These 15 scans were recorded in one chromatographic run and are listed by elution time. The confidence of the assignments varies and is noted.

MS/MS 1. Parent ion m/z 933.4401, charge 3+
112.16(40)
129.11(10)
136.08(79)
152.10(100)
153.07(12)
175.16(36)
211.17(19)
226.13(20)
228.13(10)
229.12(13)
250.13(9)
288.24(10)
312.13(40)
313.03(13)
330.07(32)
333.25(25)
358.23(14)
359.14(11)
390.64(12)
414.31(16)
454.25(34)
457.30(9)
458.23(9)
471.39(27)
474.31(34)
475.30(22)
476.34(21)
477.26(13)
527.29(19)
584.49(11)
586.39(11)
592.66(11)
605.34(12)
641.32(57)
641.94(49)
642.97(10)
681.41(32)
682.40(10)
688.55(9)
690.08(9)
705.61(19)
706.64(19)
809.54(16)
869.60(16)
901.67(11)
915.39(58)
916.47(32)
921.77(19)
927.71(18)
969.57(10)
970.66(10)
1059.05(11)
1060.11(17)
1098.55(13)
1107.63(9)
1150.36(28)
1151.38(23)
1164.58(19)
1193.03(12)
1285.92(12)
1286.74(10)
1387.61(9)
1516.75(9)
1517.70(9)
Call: ARGEIPRGESLDEC[+57.0215]EEC[+57.0215]GAPIPQAR isolated at M+1 - near certain
Bonds covered: 12 of 24 | Protein's organism: Escherichia coli | Order not fixed by the main ion series: A1-R2, G3-E4, P6-D12, C14-E15, G18-A19, P22-A24
Identified fragments: 175.16 -> y1; 471.39 -> y4; 584.49 -> y5; 681.41 -> y6; 809.54 -> y8; 969.57 -> y9; 1098.55 -> y10; 1387.61 -> y12; 1516.75 -> y13; 1193.03 -> y21²⁺; 1285.92 -> y23²⁺; 228.13 -> b2; 414.31 -> b4; 527.29 -> b5; 641.32 -> b12²⁺; 915.39 -> b16²⁺; 1059.05 -> b19²⁺; 1107.63 -> b20²⁺; 229.12 -> y2-NH3; 454.25 -> y4-NH3; 211.17 -> b2-NH3; 682.40 -> y6 13C; 1517.70 -> y13 13C

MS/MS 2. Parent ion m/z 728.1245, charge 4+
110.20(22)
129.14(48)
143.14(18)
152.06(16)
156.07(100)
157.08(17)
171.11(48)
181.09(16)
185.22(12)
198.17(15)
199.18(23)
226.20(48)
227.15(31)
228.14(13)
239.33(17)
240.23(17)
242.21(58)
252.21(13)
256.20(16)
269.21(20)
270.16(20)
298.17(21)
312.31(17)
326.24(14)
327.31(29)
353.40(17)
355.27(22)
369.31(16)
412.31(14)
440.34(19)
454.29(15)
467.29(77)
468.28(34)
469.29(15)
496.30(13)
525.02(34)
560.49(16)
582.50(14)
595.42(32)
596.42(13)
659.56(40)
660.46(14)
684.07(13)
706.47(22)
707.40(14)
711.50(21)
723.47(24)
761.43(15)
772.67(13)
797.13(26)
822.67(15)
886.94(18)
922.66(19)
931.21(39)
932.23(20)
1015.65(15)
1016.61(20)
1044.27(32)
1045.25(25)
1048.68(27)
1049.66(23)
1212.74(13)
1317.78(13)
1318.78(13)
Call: VAALLC[+57.0215]HDTFTHPQPTAPEVQKPTLH isolated at M+1 - toss-up or VAALLC[+57.0215]HDTFTHPQ[+0.9840]PTAPEVQKPTLH - toss-up
Protein's organism: Escherichia coli
Identified fragments, assuming the first: 156.07 -> y1; 269.21 -> y2; 467.29 -> y4; 595.42 -> y5; 298.17 -> y5²⁺; 822.67 -> y7; 1048.68 -> y9; 525.02 -> y9²⁺; 560.49 -> y10²⁺; 1317.78 -> y12; 659.56 -> y12²⁺; 761.43 -> y20³⁺; 171.11 -> b2; 242.21 -> b3; 355.27 -> b4; 684.07 -> b12²⁺; 931.21 -> b17²⁺; 1044.27 -> b19²⁺; 143.14 -> a2; 327.31 -> a4; 440.34 -> a5; 110.20 -> immonium H; 596.42 -> y5 13C; 1049.66 -> y9 13C; 1318.78 -> y12 13C

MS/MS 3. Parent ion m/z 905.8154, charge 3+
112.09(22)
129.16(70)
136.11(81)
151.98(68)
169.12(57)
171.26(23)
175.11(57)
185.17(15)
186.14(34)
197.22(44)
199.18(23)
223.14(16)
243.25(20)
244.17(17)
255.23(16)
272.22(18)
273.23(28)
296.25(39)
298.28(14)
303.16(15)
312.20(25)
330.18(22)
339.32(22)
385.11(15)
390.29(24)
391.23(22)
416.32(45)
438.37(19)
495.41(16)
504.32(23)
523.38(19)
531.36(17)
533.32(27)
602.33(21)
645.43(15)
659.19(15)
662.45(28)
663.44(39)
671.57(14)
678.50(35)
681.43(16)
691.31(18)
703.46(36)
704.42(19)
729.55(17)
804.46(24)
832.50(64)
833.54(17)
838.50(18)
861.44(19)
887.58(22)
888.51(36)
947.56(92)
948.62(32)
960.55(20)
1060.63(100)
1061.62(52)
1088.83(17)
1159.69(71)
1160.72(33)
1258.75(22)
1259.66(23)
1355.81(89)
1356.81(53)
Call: YSSGKPAIGVGAGNTPVVIDETADIKR - near certain
Precursor error: +0.2 ppm | Bonds covered: 17 of 26 | Protein's organism: Escherichia coli | Order not fixed by the main ion series: Y1-K5, P6-A7, G11-N14, T22-A23
Identified fragments: 175.11 -> y1; 303.16 -> y2; 416.32 -> y3; 531.36 -> y4; 703.46 -> y6; 832.50 -> y7; 947.56 -> y8; 1060.63 -> y9; 1159.69 -> y10; 1258.75 -> y11; 1355.81 -> y12; 678.50 -> y12²⁺; 523.38 -> b5; 691.31 -> b7; 804.46 -> b8; 861.44 -> b9; 960.55 -> b10; 1259.66 -> b14; 729.55 -> b16²⁺; 223.14 -> a2; 663.44 -> a7; 602.33 -> y5 or b6-H2O; 136.11 -> immonium Y; 704.42 -> y6 13C; 948.62 -> y8 13C; 1061.62 -> y9 13C; 1160.72 -> y10 13C; 1356.81 -> y12 13C

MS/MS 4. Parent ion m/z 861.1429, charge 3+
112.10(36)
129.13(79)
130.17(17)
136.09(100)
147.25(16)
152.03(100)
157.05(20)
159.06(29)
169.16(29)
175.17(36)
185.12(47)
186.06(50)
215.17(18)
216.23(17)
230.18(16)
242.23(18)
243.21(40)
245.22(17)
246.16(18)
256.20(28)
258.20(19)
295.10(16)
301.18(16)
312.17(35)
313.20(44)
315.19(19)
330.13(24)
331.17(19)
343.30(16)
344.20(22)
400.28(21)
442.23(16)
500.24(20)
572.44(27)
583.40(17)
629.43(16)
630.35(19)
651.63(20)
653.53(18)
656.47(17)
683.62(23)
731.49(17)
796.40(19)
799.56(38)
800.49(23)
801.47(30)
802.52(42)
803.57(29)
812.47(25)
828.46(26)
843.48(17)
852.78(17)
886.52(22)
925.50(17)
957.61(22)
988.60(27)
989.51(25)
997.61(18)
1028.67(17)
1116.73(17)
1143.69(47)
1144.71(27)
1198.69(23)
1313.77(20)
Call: GQPSKPFVGVLSAGIN[+0.9840]AASPNKELAK - likely or GQPSKPFVGVLSAGINAASPNKELAK isolated at M+1 - long shot
Either deamidation, or the instrument picked a heavier isotope.
Protein's organism: Escherichia coli
Identified fragments, assuming the first: 147.25 -> y1; 799.56 -> y7; 400.28 -> y7²⁺; 886.52 -> y8; 957.61 -> y9; 1028.67 -> y10; 1143.69 -> y11; 572.44 -> y11²⁺; 1313.77 -> y13; 1198.69 -> y24²⁺; 186.06 -> b2; 129.13 -> y1-H2O; 313.20 -> y3-H2O; 169.16 -> b2-NH3; 988.60 -> b21-H2O²⁺; 997.61 -> b10 or b21²⁺; 800.49 -> y7 13C; 1144.71 -> y11 13C

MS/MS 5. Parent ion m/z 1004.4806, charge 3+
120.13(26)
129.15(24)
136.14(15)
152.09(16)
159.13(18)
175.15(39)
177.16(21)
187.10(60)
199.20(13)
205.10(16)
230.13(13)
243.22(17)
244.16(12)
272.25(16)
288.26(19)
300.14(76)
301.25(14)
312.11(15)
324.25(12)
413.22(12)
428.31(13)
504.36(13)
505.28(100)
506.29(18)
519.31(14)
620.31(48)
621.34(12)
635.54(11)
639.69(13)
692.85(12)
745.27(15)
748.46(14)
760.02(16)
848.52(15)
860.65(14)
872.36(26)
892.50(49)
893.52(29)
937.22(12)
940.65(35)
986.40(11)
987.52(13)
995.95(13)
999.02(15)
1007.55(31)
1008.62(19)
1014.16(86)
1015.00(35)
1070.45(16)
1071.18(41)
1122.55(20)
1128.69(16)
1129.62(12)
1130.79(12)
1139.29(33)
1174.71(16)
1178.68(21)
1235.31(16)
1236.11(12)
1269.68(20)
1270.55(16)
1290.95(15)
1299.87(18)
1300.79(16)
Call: DALLENVTVREDGTIDFDDGSKTENTR isolated at M+1 - very likely
Bonds covered: 14 of 26 | Protein's organism: Escherichia coli | Order not fixed by the main ion series: D1-A2, N6-V7, T8-I15, G20-S21, E24-T26
Identified fragments: 175.15 -> y1; 519.31 -> y4; 620.31 -> y5; 748.46 -> y6; 892.50 -> y8; 1007.55 -> y9; 504.36 -> y9²⁺; 1122.55 -> y10; 1269.68 -> y11; 635.54 -> y11²⁺; 692.85 -> y12²⁺; 1128.69 -> y20²⁺; 1235.31 -> y22²⁺; 1299.87 -> y23²⁺; 187.10 -> b2; 300.14 -> b3; 413.22 -> b4; 159.13 -> a2; 120.13 -> immonium F; 621.34 -> y5 13C; 893.52 -> y8 13C; 1008.62 -> y9 13C; 1270.55 -> y11 13C

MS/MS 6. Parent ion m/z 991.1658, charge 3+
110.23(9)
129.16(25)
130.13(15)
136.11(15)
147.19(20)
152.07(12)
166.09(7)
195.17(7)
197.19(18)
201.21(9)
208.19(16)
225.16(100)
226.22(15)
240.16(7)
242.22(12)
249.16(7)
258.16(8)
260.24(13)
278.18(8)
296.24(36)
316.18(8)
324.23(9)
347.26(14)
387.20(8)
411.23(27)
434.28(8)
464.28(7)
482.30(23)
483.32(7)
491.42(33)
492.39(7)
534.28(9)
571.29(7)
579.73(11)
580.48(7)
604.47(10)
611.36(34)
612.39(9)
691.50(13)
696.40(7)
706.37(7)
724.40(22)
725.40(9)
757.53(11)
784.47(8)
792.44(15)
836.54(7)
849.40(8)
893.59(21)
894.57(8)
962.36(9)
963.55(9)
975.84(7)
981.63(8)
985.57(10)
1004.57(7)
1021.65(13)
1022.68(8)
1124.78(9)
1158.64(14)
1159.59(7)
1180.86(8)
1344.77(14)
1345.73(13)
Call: SHADAELKEYLQQLGEHQTTSIGSSLK isolated at M+1 - likely
Identified fragments: 147.19 -> y1; 260.24 -> y2; 347.26 -> y3; 434.28 -> y4; 491.42 -> y5; 604.47 -> y6; 691.50 -> y7; 792.44 -> y8; 893.59 -> y9; 1021.65 -> y10; 1158.64 -> y11; 1344.77 -> y13; 1180.86 -> y21²⁺; 225.16 -> b2; 296.24 -> b3; 411.23 -> b4; 482.30 -> b5; 611.36 -> b6; 724.40 -> b7; 981.63 -> b9; 757.53 -> b13²⁺; 975.84 -> b17²⁺; 129.16 -> y1-H2O; 1004.57 -> y10-NH3; 278.18 -> b3-H2O; 464.28 -> b5-H2O; 706.37 -> b7-H2O; 963.55 -> b9-H2O; 197.19 -> a2; 696.40 -> a7; 110.23 -> immonium H; 136.11 -> immonium Y; 483.32 -> b5 13C; 492.39 -> y5 13C; 612.39 -> b6 13C; 725.40 -> b7 13C; 894.57 -> y9 13C; 1022.68 -> y10 13C; 1159.59 -> y11 13C; 1345.73 -> y13 13C

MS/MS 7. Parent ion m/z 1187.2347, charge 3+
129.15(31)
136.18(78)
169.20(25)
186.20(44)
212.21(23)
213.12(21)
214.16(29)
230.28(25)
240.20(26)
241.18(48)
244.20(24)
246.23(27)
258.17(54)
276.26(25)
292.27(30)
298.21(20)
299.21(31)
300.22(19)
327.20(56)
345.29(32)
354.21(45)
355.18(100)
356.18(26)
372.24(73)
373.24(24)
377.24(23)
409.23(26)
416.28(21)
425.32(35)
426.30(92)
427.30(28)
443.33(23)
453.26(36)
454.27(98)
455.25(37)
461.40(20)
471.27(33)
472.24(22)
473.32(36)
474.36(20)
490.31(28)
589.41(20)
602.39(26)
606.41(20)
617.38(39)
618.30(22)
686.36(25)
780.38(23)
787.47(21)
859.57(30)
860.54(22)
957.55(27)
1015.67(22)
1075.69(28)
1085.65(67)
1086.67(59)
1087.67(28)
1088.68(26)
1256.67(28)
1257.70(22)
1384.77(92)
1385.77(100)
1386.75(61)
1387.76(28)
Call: QMLDEAREVIRGSQTLPAWC[+57.0215]ENWAQEVDAR isolated at M+1 - toss-up
Identified fragments: 246.23 -> y2; 589.41 -> y5; 617.38 -> b5; 355.18 -> b3-H2O; 345.29 -> a3

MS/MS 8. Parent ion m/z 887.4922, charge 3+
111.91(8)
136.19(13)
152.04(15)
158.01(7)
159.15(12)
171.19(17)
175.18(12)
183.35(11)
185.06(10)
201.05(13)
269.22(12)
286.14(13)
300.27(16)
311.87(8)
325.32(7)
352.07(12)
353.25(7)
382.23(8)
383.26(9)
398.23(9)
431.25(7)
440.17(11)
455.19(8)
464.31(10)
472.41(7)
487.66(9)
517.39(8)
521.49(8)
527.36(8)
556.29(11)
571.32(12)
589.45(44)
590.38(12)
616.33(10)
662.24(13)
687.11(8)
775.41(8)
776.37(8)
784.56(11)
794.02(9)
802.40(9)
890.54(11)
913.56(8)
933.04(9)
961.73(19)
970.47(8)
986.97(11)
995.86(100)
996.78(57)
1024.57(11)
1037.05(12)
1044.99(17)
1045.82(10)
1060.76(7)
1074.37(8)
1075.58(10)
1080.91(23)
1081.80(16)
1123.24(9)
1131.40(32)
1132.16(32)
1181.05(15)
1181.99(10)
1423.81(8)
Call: LGEVTAVPGRPIPVAQLADADALMVR isolated at M+1 - likely or LGEVTAVPGRPIPVAQ[+0.9840]LADADALMVR - long shot
Protein's organism: Escherichia coli
Identified fragments, assuming the first: 175.18 -> y1; 589.45 -> y5; 775.41 -> y7; 890.54 -> y8; 687.11 -> y13²⁺; 995.86 -> y19²⁺; 1080.91 -> y21²⁺; 1131.40 -> y22²⁺; 1181.05 -> y23²⁺; 171.19 -> b2; 300.27 -> b3; 571.32 -> b6; 382.23 -> b4-NH3; 1060.76 -> b11-NH3; 784.56 -> b16-H2O²⁺; 590.38 -> y5 13C

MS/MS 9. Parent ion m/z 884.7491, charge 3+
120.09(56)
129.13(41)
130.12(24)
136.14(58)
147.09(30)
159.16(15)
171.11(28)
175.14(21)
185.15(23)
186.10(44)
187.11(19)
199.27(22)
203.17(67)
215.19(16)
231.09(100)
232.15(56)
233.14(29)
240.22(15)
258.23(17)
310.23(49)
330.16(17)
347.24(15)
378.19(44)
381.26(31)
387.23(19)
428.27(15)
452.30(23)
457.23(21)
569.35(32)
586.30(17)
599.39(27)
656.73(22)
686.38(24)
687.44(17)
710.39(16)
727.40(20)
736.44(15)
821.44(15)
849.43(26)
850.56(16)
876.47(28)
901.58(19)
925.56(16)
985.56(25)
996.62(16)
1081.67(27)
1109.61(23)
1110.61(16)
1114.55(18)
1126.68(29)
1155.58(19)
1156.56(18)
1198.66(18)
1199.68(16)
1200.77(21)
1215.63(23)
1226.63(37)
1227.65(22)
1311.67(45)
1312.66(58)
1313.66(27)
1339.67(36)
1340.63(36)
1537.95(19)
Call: TEFLFMDRDALPTEEEQFAAYK isolated at M+1 - very likely
Bonds covered: 14 of 21 | Protein's organism: Escherichia coli | Order not fixed by the main ion series: T1-E2, L4-D9
Identified fragments: 147.09 -> y1; 310.23 -> y2; 381.26 -> y3; 452.30 -> y4; 599.39 -> y5; 727.40 -> y6; 985.56 -> y8; 1114.55 -> y9; 1215.63 -> y10; 1312.66 -> y11; 656.73 -> y11²⁺; 231.09 -> b2; 378.19 -> b3; 1155.58 -> b9; 1226.63 -> b10; 1339.67 -> b11; 129.13 -> y1-H2O; 203.17 -> a2; 1198.66 -> y10-NH3 or a10; 120.09 -> immonium F; 136.14 -> immonium Y; 1156.56 -> b9 13C; 1227.65 -> b10 13C; 1313.66 -> y11 13C; 1340.63 -> b11 13C

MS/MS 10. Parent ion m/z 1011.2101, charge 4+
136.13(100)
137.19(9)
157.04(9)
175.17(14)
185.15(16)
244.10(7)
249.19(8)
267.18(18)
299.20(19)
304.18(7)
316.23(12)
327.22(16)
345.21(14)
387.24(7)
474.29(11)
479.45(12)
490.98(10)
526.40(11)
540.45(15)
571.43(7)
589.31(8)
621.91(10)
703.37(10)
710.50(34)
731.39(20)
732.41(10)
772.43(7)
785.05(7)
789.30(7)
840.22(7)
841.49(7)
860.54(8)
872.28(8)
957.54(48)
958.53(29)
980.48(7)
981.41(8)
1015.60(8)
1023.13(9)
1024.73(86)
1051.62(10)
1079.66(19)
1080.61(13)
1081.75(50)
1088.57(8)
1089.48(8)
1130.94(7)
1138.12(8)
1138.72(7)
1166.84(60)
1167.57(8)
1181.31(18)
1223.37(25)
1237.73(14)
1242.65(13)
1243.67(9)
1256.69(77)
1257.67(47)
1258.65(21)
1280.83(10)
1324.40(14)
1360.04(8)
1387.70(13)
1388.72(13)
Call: MYGEKQENVYYYITTLNENYHMPAMPEGAEEGIR isolated at M+1 - long shot or MYGEKQENVYYYITTLNEN[+0.9840]YHMPAMPEGAEEGIR - long shot or MYGEKQENVYYYITTLN[+0.9840]ENYHMPAMPEGAEEGIR - long shot
Identified fragments, assuming the first: 175.17 -> y1; 345.21 -> y3; 474.29 -> y4; 731.39 -> y7; 860.54 -> y8; 957.54 -> y9; 479.45 -> y9²⁺; 1088.57 -> y10; 1256.69 -> y12; 1387.70 -> y13; 1023.13 -> y18²⁺; 980.48 -> b8; 490.98 -> b8²⁺; 540.45 -> b9²⁺; 1242.65 -> b10; 621.91 -> b10²⁺; 703.37 -> b11²⁺; 785.05 -> b12²⁺; 841.49 -> b13²⁺; 327.22 -> y3-H2O; 1388.72 -> b11-NH3; 267.18 -> a2; 1079.66 -> y19²⁺ or b9; 136.13 -> immonium Y; 732.41 -> y7 13C; 958.53 -> y9 13C; 1243.67 -> b10 13C; 1257.67 -> y12 13C

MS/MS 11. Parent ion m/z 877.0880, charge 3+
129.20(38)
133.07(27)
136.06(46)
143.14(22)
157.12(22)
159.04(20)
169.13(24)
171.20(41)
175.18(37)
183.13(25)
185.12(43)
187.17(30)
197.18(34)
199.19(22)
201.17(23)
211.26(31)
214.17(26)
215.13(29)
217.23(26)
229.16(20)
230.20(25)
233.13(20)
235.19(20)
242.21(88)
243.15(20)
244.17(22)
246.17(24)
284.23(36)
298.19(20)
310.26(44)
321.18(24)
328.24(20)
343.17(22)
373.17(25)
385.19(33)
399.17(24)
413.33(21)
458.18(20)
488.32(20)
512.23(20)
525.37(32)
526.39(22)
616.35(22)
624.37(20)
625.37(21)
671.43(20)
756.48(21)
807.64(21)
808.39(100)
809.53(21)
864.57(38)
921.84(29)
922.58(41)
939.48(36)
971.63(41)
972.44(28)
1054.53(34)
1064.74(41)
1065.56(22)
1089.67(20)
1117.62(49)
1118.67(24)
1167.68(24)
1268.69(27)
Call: QLC[+57.0215]LSGN[+0.9840]GIAC[+57.0215]LSDYMIDKEIAR isolated at M+1 - long shot
Identified fragments: 175.18 -> y1; 246.17 -> y2; 488.32 -> y4; 616.35 -> y5; 807.64 -> y13²⁺; 242.21 -> b2; 157.12 -> y1-H2O; 229.16 -> y2-NH3; 385.19 -> b3-NH3; 756.48 -> b7-H2O; 214.17 -> a2; 136.06 -> immonium Y

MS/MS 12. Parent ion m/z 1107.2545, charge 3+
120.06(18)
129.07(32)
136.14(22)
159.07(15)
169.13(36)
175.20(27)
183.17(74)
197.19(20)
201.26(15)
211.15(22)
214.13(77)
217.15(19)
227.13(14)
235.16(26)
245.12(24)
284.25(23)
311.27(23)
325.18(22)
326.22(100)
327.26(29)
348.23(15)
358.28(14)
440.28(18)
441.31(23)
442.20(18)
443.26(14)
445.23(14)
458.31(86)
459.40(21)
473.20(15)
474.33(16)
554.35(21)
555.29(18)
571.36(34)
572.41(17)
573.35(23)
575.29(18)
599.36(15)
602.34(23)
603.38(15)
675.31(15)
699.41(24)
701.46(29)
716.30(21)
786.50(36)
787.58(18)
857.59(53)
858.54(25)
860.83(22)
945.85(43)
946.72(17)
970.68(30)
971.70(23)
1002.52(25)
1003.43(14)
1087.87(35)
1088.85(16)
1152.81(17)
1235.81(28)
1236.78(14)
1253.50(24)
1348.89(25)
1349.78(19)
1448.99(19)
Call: VNPIDFENSEGNLGLSNAVLQ[+0.9840]HLASKLPVSR - toss-up or VNPIDFENSEGNLGLSN[+0.9840]AVLQHLASKLPVSR - long shot or VNPIDFENSEGNLGLSNAVLQHLASKLPVSR isolated at M+1 - long shot
Identified fragments, assuming the first: 175.20 -> y1; 458.31 -> y4; 571.36 -> y5; 699.41 -> y6; 786.50 -> y7; 857.59 -> y8; 970.68 -> y9; 1349.78 -> y12; 945.85 -> y18²⁺; 1002.52 -> y19²⁺; 1087.87 -> y21²⁺; 1152.81 -> y22²⁺; 1253.50 -> y24²⁺; 214.13 -> b2; 311.27 -> b3; 245.12 -> y2-NH3; 440.28 -> y4-H2O; 441.31 -> y4-NH3; 197.19 -> b2-NH3; 554.35 -> y5-NH3 or y10²⁺; 1448.99 -> y27²⁺ or y13; 120.06 -> immonium F; 459.40 -> y4 13C; 572.41 -> y5 13C; 787.58 -> y7 13C; 858.54 -> y8 13C; 971.70 -> y9 13C

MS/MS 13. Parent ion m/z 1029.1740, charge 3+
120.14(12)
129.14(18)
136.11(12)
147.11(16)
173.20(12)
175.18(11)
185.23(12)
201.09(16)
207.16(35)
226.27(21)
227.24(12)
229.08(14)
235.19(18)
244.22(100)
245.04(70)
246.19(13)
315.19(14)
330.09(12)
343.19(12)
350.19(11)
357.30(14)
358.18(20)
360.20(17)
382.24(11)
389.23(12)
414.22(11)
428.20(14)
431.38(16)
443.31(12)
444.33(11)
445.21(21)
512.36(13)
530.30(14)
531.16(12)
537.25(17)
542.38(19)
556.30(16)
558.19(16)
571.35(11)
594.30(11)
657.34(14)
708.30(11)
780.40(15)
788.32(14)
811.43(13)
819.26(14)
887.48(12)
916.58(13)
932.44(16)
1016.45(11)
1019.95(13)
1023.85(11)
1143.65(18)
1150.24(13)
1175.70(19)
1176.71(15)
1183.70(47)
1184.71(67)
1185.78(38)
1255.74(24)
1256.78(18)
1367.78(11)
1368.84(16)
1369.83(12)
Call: SFDPM[+15.9949]ISETLVEVMN[+0.9840]AEGPQLHTNAIPK - toss-up or SFDPMISETLVEVM[+15.9949]NAEGPQLHTNAIPK isolated at M+1 - long shot
Protein's organism: Escherichia coli
Identified fragments, assuming the first: 147.11 -> y1; 244.22 -> y2; 357.30 -> y3; 428.20 -> y4; 542.38 -> y5; 780.40 -> y7; 1175.70 -> y11; 811.43 -> y15²⁺; 1368.84 -> y25²⁺; 235.19 -> b2; 350.19 -> b3; 594.30 -> b5; 129.14 -> y1-H2O; 207.16 -> a2; 120.14 -> immonium F; 1176.71 -> y11 13C

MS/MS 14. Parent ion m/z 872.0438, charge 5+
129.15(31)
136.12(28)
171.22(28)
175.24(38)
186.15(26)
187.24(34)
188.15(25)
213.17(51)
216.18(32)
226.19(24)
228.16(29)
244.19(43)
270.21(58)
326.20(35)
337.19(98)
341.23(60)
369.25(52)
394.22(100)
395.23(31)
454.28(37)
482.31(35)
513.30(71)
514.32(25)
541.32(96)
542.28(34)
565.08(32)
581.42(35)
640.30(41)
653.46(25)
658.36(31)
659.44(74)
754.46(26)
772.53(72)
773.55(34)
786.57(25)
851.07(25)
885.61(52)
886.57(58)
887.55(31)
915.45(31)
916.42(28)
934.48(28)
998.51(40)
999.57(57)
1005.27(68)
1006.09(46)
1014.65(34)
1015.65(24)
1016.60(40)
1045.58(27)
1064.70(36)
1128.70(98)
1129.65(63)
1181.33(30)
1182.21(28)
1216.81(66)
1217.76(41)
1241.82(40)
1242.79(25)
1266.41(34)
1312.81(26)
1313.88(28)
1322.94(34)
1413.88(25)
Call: EPQGFVADATINTPN[+0.9840]GVLVASGKHEDMYTAINELINKLER - likely or EPQGFVADATIN[+0.9840]TPNGVLVASGKHEDMYTAINELINKLER - long shot or EPQGFVADATINTPNGVLVASGKHEDMYTAINELINKLER isolated at M+1 - long shot
Protein's organism: Escherichia coli
Identified fragments, assuming the first: 175.24 -> y1; 659.44 -> y5; 772.53 -> y6; 885.61 -> y7; 1014.65 -> y8; 1128.70 -> y9; 565.08 -> y9²⁺; 1241.82 -> y10; 1312.81 -> y11; 1413.88 -> y12; 1181.33 -> y20²⁺; 1216.81 -> y21²⁺; 1266.41 -> y22²⁺; 1322.94 -> y23²⁺; 934.48 -> y25³⁺; 1005.27 -> y27³⁺; 658.36 -> b6; 915.45 -> b9; 1016.60 -> b10; 754.46 -> y6-H2O; 1313.88 -> y23-H2O²⁺; 337.19 -> b3-H2O; 394.22 -> b4-H2O; 541.32 -> b5-H2O; 998.51 -> b20²⁺ or b10-H2O; 136.12 -> immonium Y; 395.23 -> b4-H2O 13C; 542.28 -> b5-H2O 13C; 773.55 -> y6 13C; 1015.65 -> y8 13C; 1242.79 -> y10 13C

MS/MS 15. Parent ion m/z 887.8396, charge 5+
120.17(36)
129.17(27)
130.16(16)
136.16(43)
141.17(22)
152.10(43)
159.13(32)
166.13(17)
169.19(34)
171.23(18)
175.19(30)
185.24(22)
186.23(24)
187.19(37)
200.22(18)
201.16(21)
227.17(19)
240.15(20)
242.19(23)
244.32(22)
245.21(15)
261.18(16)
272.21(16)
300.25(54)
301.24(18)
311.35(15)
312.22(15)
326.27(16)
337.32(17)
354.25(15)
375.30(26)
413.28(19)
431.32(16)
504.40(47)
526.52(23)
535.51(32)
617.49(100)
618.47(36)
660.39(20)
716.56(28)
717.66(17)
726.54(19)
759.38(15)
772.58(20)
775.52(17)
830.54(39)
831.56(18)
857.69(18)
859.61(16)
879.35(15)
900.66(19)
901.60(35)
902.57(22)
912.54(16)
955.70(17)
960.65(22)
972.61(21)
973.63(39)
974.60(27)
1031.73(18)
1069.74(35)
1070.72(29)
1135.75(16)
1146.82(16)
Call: DALMQEYDDKWHQDGLVMDKWFILQATSPAANVLETVR isolated at M+1 - very likely
Bonds covered: 13 of 37 | Order not fixed by the main ion series: D1-A2, Q5-L16, V17-S28, T36-V37
Identified fragments: 175.19 -> y1; 375.30 -> y3; 504.40 -> y4; 617.49 -> y5; 716.56 -> y6; 830.54 -> y7; 901.60 -> y8; 972.61 -> y9; 1069.74 -> y10; 535.51 -> y10²⁺; 187.19 -> b2; 300.25 -> b3; 431.32 -> b4; 973.63 -> b16²⁺; 169.19 -> b2-H2O; 413.28 -> b4-H2O; 272.21 -> a3; 660.39 -> a6; 120.17 -> immonium F; 136.16 -> immonium Y; 618.47 -> y5 13C; 717.66 -> y6 13C; 831.56 -> y7 13C; 902.57 -> y8 13C; 1070.72 -> y10 13C

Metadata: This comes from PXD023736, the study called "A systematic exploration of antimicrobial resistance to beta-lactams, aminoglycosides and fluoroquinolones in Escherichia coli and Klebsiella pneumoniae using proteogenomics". Origin (species): Escherichia coli. Digestion of the proteins employed trypsin. MS/MS on Orbitrap Fusion Lumos, fragmentation by HCD. Low-resolution MS/MS; allow 0.5 m/z on fragment masses.